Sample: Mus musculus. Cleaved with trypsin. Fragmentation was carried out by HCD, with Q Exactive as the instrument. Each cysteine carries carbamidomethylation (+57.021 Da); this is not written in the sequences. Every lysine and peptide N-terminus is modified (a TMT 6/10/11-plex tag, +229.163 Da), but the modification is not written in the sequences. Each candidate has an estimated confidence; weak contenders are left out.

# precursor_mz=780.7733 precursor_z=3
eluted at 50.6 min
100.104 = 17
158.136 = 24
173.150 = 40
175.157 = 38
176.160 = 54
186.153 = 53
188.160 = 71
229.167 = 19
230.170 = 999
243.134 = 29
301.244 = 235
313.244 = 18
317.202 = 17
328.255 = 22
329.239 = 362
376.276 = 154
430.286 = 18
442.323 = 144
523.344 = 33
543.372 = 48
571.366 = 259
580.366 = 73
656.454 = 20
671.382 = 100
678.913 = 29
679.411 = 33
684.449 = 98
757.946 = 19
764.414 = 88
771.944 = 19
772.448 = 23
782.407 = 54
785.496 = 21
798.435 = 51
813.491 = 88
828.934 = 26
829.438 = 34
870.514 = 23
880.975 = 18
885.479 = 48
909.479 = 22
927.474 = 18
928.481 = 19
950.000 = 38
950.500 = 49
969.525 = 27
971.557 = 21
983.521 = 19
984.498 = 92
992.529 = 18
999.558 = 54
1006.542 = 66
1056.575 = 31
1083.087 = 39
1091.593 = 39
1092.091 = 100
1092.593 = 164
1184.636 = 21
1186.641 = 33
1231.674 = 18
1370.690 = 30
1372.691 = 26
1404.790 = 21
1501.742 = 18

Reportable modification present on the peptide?
Yes, list dioxidation on W11.

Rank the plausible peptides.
{"VLELEGEKGEW(diox)GFK": "fairly high"}

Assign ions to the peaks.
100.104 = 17 none
158.136 = 24 none
173.150 = 40 none
175.157 = 38 none
176.160 = 54 none
186.153 = 53 none
188.160 = 71 none
229.167 = 19 none
230.170 = 999 intact tag
243.134 = 29 int. LE
301.244 = 235 a1
313.244 = 18 none
317.202 = 17 none
328.255 = 22 none
329.239 = 362 b1
376.276 = 154 y1
430.286 = 18 none
442.323 = 144 b2
523.344 = 33 y2
543.372 = 48 a3
571.366 = 259 b3
580.366 = 73 y3
656.454 = 20 a4
671.382 = 100 y7^2
678.913 = 29 b8^2
679.411 = 33 b8^2+i
684.449 = 98 b4
757.946 = 19 none
764.414 = 88 y9^2
771.944 = 19 b10^2
772.448 = 23 b10^2+i
782.407 = 54 none
785.496 = 21 a5
798.435 = 51 y4
813.491 = 88 b5
828.934 = 26 y10^2
829.438 = 34 y10^2+i
870.514 = 23 b6
880.975 = 18 b11^2
885.479 = 48 y11^2
909.479 = 22 none
927.474 = 18 y5
928.481 = 19 y5+i
950.000 = 38 y12^2
950.500 = 49 y12^2+i
969.525 = 27 none
971.557 = 21 a7
983.521 = 19 none
984.498 = 92 y6
992.529 = 18 none
999.558 = 54 b7
1006.542 = 66 y13^2
1056.575 = 31 none
1083.087 = 39 none
1091.593 = 39 none
1092.091 = 100 none
1092.593 = 164 none
1184.636 = 21 none
1186.641 = 33 none
1231.674 = 18 none
1370.690 = 30 none
1372.691 = 26 none
1404.790 = 21 none
1501.742 = 18 none